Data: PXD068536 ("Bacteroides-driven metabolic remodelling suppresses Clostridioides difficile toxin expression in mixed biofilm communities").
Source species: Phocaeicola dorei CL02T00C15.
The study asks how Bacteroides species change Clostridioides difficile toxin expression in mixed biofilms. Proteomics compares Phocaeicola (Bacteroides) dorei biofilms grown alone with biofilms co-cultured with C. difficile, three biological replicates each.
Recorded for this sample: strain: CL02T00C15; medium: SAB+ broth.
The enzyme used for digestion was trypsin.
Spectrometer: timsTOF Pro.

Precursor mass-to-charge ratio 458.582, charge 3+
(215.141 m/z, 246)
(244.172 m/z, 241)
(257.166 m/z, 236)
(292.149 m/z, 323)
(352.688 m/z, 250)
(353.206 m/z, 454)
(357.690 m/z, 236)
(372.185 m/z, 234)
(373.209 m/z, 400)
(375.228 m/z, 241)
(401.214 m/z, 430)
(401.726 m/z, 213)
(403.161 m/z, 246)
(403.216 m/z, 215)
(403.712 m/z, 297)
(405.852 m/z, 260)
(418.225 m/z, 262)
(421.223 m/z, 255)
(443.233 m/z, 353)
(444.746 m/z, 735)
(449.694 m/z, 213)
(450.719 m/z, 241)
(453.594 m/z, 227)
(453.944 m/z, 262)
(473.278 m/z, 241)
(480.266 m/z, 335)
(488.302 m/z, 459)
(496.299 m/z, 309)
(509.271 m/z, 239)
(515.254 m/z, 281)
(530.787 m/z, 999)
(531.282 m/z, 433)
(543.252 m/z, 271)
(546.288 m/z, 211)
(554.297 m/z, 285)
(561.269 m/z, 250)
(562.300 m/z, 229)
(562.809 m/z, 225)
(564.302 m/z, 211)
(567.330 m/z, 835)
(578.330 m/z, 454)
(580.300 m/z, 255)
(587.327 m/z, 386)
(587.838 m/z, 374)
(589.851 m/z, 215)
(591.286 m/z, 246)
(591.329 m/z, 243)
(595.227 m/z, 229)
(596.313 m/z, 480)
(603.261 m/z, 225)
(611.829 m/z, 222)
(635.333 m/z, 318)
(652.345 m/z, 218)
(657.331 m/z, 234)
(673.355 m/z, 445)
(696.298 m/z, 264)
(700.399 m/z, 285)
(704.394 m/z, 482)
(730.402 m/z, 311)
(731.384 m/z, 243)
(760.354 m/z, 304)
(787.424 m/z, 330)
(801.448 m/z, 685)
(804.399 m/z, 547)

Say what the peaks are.
373.209 → int LTAS
444.746 → y8++
480.266 → y9++
496.299 → y4
530.787 → y10++
567.330 → y5
587.327 → y11++
704.394 → y6
801.448 → y7

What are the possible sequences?
AELTASPHAALHR
Posterior probability: 0.99